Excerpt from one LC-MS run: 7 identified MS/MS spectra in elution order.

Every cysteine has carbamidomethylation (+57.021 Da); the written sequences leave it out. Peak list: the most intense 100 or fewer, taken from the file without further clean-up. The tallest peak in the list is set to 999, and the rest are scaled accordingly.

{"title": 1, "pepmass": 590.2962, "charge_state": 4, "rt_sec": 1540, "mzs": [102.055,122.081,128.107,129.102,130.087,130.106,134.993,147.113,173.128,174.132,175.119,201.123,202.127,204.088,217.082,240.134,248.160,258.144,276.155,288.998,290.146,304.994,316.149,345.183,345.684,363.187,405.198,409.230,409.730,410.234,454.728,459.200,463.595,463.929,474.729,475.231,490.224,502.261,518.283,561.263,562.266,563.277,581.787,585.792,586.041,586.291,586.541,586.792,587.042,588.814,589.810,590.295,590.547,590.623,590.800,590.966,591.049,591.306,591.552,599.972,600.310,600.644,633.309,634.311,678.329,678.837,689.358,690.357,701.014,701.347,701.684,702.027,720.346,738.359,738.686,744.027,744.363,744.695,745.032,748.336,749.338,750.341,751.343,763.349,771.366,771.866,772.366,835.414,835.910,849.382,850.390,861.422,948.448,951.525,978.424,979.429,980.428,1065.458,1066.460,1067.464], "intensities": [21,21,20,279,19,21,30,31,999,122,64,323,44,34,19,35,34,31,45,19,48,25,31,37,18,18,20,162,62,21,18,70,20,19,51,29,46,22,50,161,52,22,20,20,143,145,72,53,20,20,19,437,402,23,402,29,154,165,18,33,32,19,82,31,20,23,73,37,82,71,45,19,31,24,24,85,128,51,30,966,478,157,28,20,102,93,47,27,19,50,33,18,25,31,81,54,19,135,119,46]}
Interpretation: KENALDRAEQAEADKKAAEDR - almost certain
Formula: C95H160N32O38
Error: -0.6 ppm
Annotated peaks:
m/z 175.119: y1+
m/z 290.146: y2+
m/z 490.224: y4+
m/z 561.263: y5+
m/z 689.358: y6+
m/z 345.183: y6++
m/z 409.230: y7++
m/z 502.261: y9++
m/z 563.277: y15+++
m/z 701.014: y19+++
m/z 744.027: y20+++
m/z 258.144: b2+
m/z 678.329: b12++
m/z 771.366: b14++
m/z 835.414: b15++
m/z 599.972: b16+++
m/z 240.134: b2-H2O+
m/z 585.792: precursor-H2O++++
m/z 586.041: precursor-NH3++++
m/z 590.295: precursor++++
m/z 102.055: imm. E
m/z 345.684: y6++ 13C
m/z 409.730: y7++ 13C
m/z 410.234: y7++ 13C2
m/z 562.266: y5+ 13C
m/z 586.291: precursor-NH3++++ 13C
m/z 586.541: precursor-NH3++++ 13C2
m/z 586.792: precursor-NH3++++ 13C3
m/z 590.547: precursor++++ 13C
m/z 590.800: precursor++++ 13C2
m/z 591.049: precursor++++ 13C3
m/z 600.310: b16+++ 13C
m/z 600.644: b16+++ 13C2
m/z 678.837: b12++ 13C
m/z 690.357: y6+ 13C
m/z 701.347: y19+++ 13C
m/z 701.684: y19+++ 13C2
m/z 744.363: y20+++ 13C
m/z 744.695: y20+++ 13C2
m/z 745.032: y20+++ 13C3
m/z 771.866: b14++ 13C
m/z 772.366: b14++ 13C2
m/z 835.910: b15++ 13C

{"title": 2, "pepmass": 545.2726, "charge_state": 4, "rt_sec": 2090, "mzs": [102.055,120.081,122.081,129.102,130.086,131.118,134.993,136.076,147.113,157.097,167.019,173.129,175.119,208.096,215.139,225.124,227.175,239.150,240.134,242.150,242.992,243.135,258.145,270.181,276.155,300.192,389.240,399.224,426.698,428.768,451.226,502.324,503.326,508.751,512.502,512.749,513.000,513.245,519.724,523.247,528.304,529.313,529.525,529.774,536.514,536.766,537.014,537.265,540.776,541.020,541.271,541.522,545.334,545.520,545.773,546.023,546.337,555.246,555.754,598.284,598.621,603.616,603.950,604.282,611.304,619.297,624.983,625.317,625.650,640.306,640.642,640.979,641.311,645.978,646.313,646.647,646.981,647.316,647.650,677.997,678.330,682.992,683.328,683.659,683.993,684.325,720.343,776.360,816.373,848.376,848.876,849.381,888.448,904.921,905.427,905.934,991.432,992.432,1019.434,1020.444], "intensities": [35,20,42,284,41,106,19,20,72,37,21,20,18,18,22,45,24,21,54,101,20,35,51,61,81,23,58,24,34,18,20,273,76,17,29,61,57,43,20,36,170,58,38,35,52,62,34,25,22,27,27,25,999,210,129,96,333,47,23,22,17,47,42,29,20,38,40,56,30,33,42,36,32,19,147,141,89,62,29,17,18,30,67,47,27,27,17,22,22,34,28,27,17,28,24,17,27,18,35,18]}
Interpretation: LQKLEEAEKAADESERGM[Oxidation]K - almost certain
Formula: C89H152N26O35S
Error: -1.0 ppm
Annotated peaks:
m/z 147.113: y1+
m/z 426.698: y7++
m/z 519.724: y9++
m/z 555.246: y10++
m/z 619.297: y11++
m/z 848.376: y15++
m/z 904.921: y16++
m/z 603.616: y16+++
m/z 646.313: y17+++
m/z 242.150: b2+
m/z 677.997: b18+++
m/z 129.102: y1-H2O+
m/z 130.086: y1-NH3+
m/z 523.247: y10-CH4SO++
m/z 225.124: b2-NH3+
m/z 540.776: precursor-H2O++++
m/z 541.020: precursor-NH3++++
m/z 102.055: imm. E
m/z 541.271: precursor-NH3++++ 13C
m/z 541.522: precursor-NH3++++ 13C2
m/z 603.950: y16+++ 13C
m/z 604.282: y16+++ 13C2
m/z 646.647: y17+++ 13C
m/z 646.981: y17+++ 13C2
m/z 647.316: y17+++ 13C3
m/z 678.330: b18+++ 13C
m/z 848.876: y15++ 13C
m/z 849.381: y15++ 13C2
m/z 905.427: y16++ 13C
m/z 905.934: y16++ 13C2

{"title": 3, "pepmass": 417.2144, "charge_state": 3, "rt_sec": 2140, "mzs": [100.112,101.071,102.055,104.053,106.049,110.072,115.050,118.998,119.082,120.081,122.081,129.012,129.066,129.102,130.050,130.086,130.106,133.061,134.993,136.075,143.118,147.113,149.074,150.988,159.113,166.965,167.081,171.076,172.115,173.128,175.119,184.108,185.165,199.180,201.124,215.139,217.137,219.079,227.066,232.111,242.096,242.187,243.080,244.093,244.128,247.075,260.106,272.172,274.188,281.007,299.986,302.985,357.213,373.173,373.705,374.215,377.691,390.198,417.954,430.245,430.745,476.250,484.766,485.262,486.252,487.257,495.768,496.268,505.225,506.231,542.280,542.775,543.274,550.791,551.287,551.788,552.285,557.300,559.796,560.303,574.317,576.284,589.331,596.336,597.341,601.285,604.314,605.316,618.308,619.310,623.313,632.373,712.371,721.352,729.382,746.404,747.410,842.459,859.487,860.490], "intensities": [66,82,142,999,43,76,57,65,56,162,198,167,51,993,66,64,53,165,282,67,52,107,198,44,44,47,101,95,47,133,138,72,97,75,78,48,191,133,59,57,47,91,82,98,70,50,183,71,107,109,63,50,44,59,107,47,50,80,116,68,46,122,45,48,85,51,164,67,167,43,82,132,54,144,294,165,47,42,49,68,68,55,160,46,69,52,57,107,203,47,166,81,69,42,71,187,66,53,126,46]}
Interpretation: MQMLKLDKEN - almost certain
Formula: C52H92N14O17S2
Error: +0.6 ppm
Annotated peaks:
m/z 133.061: y1+
m/z 390.198: y3+
m/z 505.225: y4+
m/z 618.308: y5+
m/z 746.404: y6+
m/z 373.705: y6++
m/z 859.487: y7+
m/z 430.245: y7++
m/z 495.768: y8++
m/z 559.796: y9++
m/z 260.106: b2+
m/z 115.050: y1-H2O+
m/z 244.093: y2-H2O+
m/z 373.173: y3-NH3+
m/z 601.285: y5-NH3+
m/z 729.382: y6-NH3+
m/z 842.459: y7-NH3+
m/z 550.791: y9-H2O++
m/z 551.287: y9-NH3++
m/z 242.096: b2-H2O+
m/z 243.080: b2-NH3+
m/z 486.252: b8-NH3++
m/z 232.111: a2+
m/z 357.213: int KLD
m/z 101.071: imm. Q
m/z 102.055: imm. E
m/z 104.053: imm. M
m/z 430.745: y7++ 13C
m/z 496.268: y8++ 13C
m/z 506.231: y4+ 13C
m/z 551.788: y9-NH3++ 13C
m/z 552.285: y9-NH3++ 13C2
m/z 560.303: y9++ 13C
m/z 619.310: y5+ 13C
m/z 747.410: y6+ 13C
m/z 860.490: y7+ 13C

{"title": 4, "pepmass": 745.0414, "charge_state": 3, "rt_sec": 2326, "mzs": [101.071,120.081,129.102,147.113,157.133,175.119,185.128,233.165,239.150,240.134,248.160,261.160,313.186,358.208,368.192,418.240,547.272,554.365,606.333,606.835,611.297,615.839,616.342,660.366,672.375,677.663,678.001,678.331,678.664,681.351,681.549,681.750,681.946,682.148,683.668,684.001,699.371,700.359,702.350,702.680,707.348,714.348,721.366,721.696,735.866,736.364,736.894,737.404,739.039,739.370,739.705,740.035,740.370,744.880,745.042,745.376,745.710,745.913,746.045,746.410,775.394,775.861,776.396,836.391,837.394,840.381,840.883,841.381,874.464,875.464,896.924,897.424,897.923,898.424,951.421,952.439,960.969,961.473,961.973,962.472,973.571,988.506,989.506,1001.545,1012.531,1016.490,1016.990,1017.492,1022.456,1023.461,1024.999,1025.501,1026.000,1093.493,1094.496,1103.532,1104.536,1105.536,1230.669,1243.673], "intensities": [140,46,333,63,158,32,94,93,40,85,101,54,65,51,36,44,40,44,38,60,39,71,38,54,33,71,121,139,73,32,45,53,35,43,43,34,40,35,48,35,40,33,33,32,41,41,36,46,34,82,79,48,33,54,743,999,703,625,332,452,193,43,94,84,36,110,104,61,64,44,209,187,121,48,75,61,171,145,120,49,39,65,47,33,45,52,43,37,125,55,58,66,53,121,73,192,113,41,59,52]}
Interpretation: ALQKLEEAEKAADESERGMK - almost certain
Formula: C92H157N27O35S
Error: -1.4 ppm
Annotated peaks:
m/z 147.113: y1+
m/z 707.348: y6+
m/z 836.391: y7+
m/z 951.421: y8+
m/z 1022.456: y9+
m/z 1093.493: y10+
m/z 611.297: y11++
m/z 775.861: y14++
m/z 840.381: y15++
m/z 896.924: y16++
m/z 960.969: y17++
m/z 1024.999: y18++
m/z 683.668: y18+++
m/z 721.366: y19+++
m/z 185.128: b2+
m/z 313.186: b3+
m/z 554.365: b5+
m/z 1012.531: b9+
m/z 606.333: b11++
m/z 699.371: b13++
m/z 129.102: y1-H2O+
m/z 1016.490: y18-NH3++
m/z 157.133: a2+
m/z 739.039: precursor-H2O+++
m/z 739.370: precursor-NH3+++
m/z 745.042: precursor+++
m/z 101.071: imm. Q
m/z 684.001: y18+++ 13C
m/z 721.696: y19+++ 13C
m/z 739.705: precursor-NH3+++ 13C
m/z 740.035: precursor-NH3+++ 13C2
m/z 740.370: precursor-NH3+++ 13C3
m/z 745.376: precursor+++ 13C
m/z 745.710: precursor+++ 13C2
m/z 746.045: precursor+++ 13C3
m/z 837.394: y7+ 13C
m/z 840.883: y15++ 13C
m/z 841.381: y15++ 13C2
m/z 897.424: y16++ 13C
m/z 897.923: y16++ 13C2
m/z 898.424: y16++ 13C3
m/z 961.473: y17++ 13C
m/z 961.973: y17++ 13C2
m/z 962.472: y17++ 13C3
m/z 1016.990: y18-NH3++ 13C
m/z 1017.492: y18-NH3++ 13C2
m/z 1023.461: y9+ 13C
m/z 1025.501: y18++ 13C
m/z 1026.000: y18++ 13C2
m/z 1094.496: y10+ 13C

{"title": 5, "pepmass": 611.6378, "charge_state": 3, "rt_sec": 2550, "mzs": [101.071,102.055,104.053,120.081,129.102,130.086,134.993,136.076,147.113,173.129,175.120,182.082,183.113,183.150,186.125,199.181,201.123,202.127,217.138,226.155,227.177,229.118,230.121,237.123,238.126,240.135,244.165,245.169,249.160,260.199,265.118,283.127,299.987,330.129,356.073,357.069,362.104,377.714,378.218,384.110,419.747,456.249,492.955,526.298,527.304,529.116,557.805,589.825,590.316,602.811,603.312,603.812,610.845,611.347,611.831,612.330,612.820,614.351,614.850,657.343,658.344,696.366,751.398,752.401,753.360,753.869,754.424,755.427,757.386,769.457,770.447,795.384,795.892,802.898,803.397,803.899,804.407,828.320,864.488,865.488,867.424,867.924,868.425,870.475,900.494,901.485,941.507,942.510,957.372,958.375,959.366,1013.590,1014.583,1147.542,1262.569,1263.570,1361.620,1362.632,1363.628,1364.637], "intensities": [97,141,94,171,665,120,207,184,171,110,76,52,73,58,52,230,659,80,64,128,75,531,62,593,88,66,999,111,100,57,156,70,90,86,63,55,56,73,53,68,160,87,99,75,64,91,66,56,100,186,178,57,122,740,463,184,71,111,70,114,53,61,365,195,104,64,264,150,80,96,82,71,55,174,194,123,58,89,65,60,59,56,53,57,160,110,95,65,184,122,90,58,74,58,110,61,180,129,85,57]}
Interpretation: VEVDDMMIMGKKPDPK - almost certain
Formula: C78H133N19O25S3
Error: +1.8 ppm
Annotated peaks:
m/z 147.113: y1+
m/z 244.165: y2+
m/z 456.249: y4+
m/z 769.457: y7+
m/z 900.494: y8+
m/z 1013.590: y9+
m/z 753.360: y13++
m/z 802.898: y14++
m/z 867.424: y15++
m/z 229.118: b2+
m/z 795.384: b14++
m/z 129.102: y1-H2O+
m/z 130.086: y1-NH3+
m/z 226.155: y2-H2O+
m/z 201.123: a2+
m/z 330.129: int VDD
m/z 362.104: int DDM
m/z 102.055: imm. E
m/z 104.053: imm. M
m/z 202.127: a2+ 13C
m/z 230.121: b2+ 13C
m/z 245.169: y2+ 13C
m/z 753.869: y13++ 13C
m/z 795.892: b14++ 13C
m/z 803.397: y14++ 13C
m/z 803.899: y14++ 13C2
m/z 804.407: y14++ 13C3
m/z 867.924: y15++ 13C
m/z 868.425: y15++ 13C2

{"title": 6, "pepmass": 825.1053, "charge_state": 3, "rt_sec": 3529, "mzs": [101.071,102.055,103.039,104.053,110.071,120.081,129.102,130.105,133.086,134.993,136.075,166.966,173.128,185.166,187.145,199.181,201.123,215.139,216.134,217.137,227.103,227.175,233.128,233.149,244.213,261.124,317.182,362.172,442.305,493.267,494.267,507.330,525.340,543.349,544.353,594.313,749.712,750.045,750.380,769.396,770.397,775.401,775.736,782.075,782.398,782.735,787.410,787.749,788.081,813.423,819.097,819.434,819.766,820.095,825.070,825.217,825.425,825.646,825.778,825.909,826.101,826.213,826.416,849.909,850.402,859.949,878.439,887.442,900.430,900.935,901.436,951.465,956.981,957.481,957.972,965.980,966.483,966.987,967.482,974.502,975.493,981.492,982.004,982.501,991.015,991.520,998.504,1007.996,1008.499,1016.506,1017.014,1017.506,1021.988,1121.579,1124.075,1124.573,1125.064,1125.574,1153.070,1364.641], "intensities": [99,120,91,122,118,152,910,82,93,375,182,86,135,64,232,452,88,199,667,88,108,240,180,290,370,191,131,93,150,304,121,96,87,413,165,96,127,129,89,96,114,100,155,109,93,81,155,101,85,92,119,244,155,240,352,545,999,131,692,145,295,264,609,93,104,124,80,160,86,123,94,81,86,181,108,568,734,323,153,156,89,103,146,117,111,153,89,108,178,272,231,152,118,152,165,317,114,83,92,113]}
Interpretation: LLSKTPELNLDQFHDKTPYTI - almost certain
Formula: C113H177N27O35
Error: +1.6 ppm
Annotated peaks:
m/z 233.149: y2+
m/z 493.267: y4+
m/z 594.313: y5+
m/z 974.502: y8+
m/z 1121.579: y9+
m/z 1364.641: y11+
m/z 965.980: y16++
m/z 1016.506: y17++
m/z 1124.075: y19++
m/z 749.712: y19+++
m/z 787.410: y20+++
m/z 227.175: b2+
m/z 442.305: b4+
m/z 543.349: b5+
m/z 991.015: b17++
m/z 215.139: y2-H2O+
m/z 957.481: y8-NH3+
m/z 956.981: y16-H2O++
m/z 1007.996: y17-NH3++
m/z 525.340: b5-H2O+
m/z 982.004: b17-H2O++
m/z 199.181: a2+
m/z 819.097: precursor-H2O+++
m/z 819.434: precursor-NH3+++
m/z 317.182: int SKT
m/z 362.172: int TPY
m/z 101.071: imm. Q
m/z 102.055: imm. E
m/z 110.071: imm. H
m/z 120.081: imm. F
m/z 136.075: imm. Y
m/z 494.267: y4+ 13C
m/z 544.353: b5+ 13C
m/z 750.045: y19+++ 13C
m/z 750.380: y19+++ 13C2
m/z 787.749: y20+++ 13C
m/z 788.081: y20+++ 13C2
m/z 819.766: precursor-NH3+++ 13C
m/z 820.095: precursor-NH3+++ 13C2
m/z 966.483: y16++ 13C
m/z 966.987: y16++ 13C2
m/z 967.482: y16++ 13C3
m/z 982.501: b17-H2O++ 13C
m/z 991.520: b17++ 13C
m/z 1008.499: y17-NH3++ 13C
m/z 1017.014: y17++ 13C
m/z 1017.506: y17++ 13C2
m/z 1124.573: y19++ 13C

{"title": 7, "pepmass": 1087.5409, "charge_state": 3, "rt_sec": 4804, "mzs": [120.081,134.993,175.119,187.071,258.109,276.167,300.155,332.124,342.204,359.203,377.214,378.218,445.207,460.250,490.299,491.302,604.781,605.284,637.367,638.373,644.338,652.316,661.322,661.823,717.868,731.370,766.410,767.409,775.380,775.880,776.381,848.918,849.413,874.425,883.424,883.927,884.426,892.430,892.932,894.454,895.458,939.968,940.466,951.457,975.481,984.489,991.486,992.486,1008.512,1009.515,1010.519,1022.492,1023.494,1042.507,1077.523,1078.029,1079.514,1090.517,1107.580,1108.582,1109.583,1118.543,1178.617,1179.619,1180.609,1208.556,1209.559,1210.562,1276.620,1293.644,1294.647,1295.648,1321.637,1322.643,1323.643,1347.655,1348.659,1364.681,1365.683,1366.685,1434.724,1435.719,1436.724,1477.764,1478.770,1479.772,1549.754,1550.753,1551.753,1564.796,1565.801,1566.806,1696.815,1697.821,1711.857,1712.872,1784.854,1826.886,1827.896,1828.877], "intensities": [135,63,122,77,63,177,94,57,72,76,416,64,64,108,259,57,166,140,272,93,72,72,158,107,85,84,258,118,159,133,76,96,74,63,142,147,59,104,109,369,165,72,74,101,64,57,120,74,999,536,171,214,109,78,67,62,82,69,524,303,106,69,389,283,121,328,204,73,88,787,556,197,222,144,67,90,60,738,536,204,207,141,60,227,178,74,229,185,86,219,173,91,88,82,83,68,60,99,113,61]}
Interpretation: TTRTPSSYGAGELLDFSLADAVNQEFLTTR - almost certain
Formula: C142H222N38O50
Error: +0.4 ppm
Annotated peaks:
m/z 175.119: y1+
m/z 276.167: y2+
m/z 377.214: y3+
m/z 490.299: y4+
m/z 637.367: y5+
m/z 766.410: y6+
m/z 1008.512: y8+
m/z 1107.580: y9+
m/z 1178.617: y10+
m/z 1293.644: y11+
m/z 1364.681: y12+
m/z 1477.764: y13+
m/z 1564.796: y14+
m/z 1711.857: y15+
m/z 1826.886: y16+
m/z 359.203: b3+
m/z 460.250: b4+
m/z 644.338: b6+
m/z 731.370: b7+
m/z 951.457: b9+
m/z 1022.492: b10+
m/z 1079.514: b11+
m/z 1208.556: b12+
m/z 604.781: b12++
m/z 1321.637: b13+
m/z 661.322: b13++
m/z 1434.724: b14+
m/z 717.868: b14++
m/z 1549.754: b15+
m/z 775.380: b15++
m/z 1696.815: b16+
m/z 848.918: b16++
m/z 892.430: b17++
m/z 984.489: b19++
m/z 1077.523: b21++
m/z 991.486: y8-NH3+
m/z 1276.620: y11-NH3+
m/z 1347.655: y12-NH3+
m/z 652.316: b13-H2O++
m/z 883.424: b17-H2O++
m/z 939.968: b18-H2O++
m/z 975.481: b19-H2O++
m/z 1118.543: b22-NH3++
m/z 187.071: int GE
m/z 258.109: int QE
m/z 300.155: int GEL
m/z 342.204: int LLD
m/z 120.081: imm. F
m/z 378.218: y3+ 13C
m/z 491.302: y4+ 13C
m/z 605.284: b12++ 13C
m/z 638.373: y5+ 13C
m/z 661.823: b13++ 13C
m/z 767.409: y6+ 13C
m/z 775.880: b15++ 13C
m/z 776.381: b15++ 13C2
m/z 849.413: b16++ 13C
m/z 883.927: b17-H2O++ 13C
m/z 884.426: b17-H2O++ 13C2
m/z 892.932: b17++ 13C
m/z 940.466: b18-H2O++ 13C
m/z 992.486: y8-NH3+ 13C
m/z 1009.515: y8+ 13C
m/z 1010.519: y8+ 13C2
m/z 1023.494: b10+ 13C
m/z 1078.029: b21++ 13C
m/z 1108.582: y9+ 13C
m/z 1109.583: y9+ 13C2
m/z 1179.619: y10+ 13C
m/z 1209.559: b12+ 13C
m/z 1210.562: b12+ 13C2
m/z 1294.647: y11+ 13C
m/z 1295.648: y11+ 13C2
m/z 1322.643: b13+ 13C
m/z 1323.643: b13+ 13C2
m/z 1348.659: y12-NH3+ 13C
m/z 1365.683: y12+ 13C
m/z 1366.685: y12+ 13C2
m/z 1435.719: b14+ 13C
m/z 1436.724: b14+ 13C2
m/z 1478.770: y13+ 13C
m/z 1479.772: y13+ 13C2
m/z 1550.753: b15+ 13C
m/z 1551.753: b15+ 13C2
m/z 1565.801: y14+ 13C
m/z 1566.806: y14+ 13C2
m/z 1697.821: b16+ 13C
m/z 1712.872: y15+ 13C
m/z 1827.896: y16+ 13C

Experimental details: Sample species: Homo sapiens. Deep proteome mapping of normal healthy human ureter tissue. Whole-tissue protein extract was prefractionated by OFFGel isoelectric focusing into 12 fractions, each digested and analysed separately, and the resulting proteome was compared qualitatively with urine, urinary exosome, kidney, bladder and prostate databases. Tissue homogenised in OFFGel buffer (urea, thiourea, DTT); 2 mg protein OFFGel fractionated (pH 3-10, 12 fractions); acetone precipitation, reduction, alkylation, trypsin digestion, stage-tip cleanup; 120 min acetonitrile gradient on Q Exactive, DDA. Experimental condition: run type: fraction series; material: ureter tissue; clinical group: healthy; extract: whole tissue protein extract, OFFGel isoelectric focusing prefractionation, tryptic digest; method: Q Exactive, 120 min reversed-phase gradient, DDA; fraction: OFFGel fraction 2. Spectra were acquired by HCD fragmentation.